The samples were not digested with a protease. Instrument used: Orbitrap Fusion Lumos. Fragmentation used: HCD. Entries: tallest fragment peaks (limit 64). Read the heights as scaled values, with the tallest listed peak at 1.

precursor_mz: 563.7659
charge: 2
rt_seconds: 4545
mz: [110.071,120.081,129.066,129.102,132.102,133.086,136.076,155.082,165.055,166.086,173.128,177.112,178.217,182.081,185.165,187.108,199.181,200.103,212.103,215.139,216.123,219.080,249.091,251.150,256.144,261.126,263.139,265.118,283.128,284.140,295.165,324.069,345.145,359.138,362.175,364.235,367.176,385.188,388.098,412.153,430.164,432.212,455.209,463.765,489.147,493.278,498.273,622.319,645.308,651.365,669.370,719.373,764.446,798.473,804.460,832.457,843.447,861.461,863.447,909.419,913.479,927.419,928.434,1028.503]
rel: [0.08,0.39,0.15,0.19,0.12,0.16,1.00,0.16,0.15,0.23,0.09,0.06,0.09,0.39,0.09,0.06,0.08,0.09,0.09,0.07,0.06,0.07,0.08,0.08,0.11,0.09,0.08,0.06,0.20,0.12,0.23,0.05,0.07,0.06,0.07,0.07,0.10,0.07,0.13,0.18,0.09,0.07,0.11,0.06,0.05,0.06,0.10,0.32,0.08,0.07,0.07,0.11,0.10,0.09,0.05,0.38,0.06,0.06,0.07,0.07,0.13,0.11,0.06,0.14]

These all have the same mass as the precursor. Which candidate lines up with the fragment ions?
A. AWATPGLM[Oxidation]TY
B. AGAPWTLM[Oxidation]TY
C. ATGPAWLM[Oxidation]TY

Option B: AGAPWTLM[Oxidation]TY. Counting the matched b and y ions gives 3 for A, 6 for B and 3 for C.

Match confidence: high, 99%
Explained peaks:
ion	m/z
y(1)	182.08
y(2)	283.13
y(3)	430.16
y(7)	927.42
b(2)	129.07
b(3)	200.10
y(2)-H2O	265.12
y(3)-H2O	412.15
y(7)-H2O	909.42
int TLM[Oxidation]	362.18
int PWT-H2O	367.18
int PWT	385.19
int PWTL	498.27
int PWTLM[Oxidation]	645.31
immonium Y	136.08
Probable second peptide in the scan: HLLEEPIYL/2 at m/z 563.81, with y(1) 132.10, b(2) 251.15, y(2) 295.17, b(3) 364.24, b(4) 493.28, b(5) 622.32, b(6) 719.37, b(7) 832.46